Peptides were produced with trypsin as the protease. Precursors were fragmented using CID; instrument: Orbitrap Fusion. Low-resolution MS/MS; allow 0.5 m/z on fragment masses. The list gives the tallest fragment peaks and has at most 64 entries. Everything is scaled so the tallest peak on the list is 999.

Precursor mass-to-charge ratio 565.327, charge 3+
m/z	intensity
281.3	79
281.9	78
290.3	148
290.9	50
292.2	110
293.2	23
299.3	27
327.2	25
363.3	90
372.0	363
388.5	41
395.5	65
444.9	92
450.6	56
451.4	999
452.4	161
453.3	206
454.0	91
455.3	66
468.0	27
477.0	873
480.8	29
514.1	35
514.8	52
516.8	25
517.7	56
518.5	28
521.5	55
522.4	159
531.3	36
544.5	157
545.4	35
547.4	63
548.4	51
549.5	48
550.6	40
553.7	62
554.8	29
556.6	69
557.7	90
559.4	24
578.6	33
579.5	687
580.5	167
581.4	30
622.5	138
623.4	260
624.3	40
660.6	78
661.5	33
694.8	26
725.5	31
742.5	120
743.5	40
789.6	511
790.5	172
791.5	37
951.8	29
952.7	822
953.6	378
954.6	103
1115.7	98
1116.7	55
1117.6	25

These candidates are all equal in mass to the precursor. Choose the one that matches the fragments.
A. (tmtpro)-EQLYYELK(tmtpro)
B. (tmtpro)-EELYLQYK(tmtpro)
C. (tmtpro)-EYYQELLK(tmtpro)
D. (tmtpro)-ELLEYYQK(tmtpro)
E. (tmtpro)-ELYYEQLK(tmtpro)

D = (tmtpro)-ELLEYYQK(tmtpro). Matched b and y ions by option: 1 for A, 4 for B, 3 for C, 12 for D and 2 for E.

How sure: 0.99
Peaks accounted for:
| m/z | ion |
|---|---|
| 451.4 | y1 |
| 477.0 | b5++ |
| 952.7 | b5 |
| 579.5 | y2 |
| 789.6 | b4 |
| 953.6 | b5 iso1 |
| 372.0 | y3++ |
| 453.3 | y4++ |
| 790.5 | b4 iso1 |
| 580.5 | y2 iso1 |
| 452.4 | y1 iso1 |
| 290.3 | y2++ |
| 622.5 | b7++ |
| 742.5 | y3 |
| 1115.7 | b6 |
| 660.6 | b3 |
| 395.5 | b4++ |
| 547.4 | b2 |
| 1116.7 | b6 iso1 |
| 743.5 | y3 iso1 |
| 661.5 | b3 iso1 |
| 725.5 | y3-NH3 |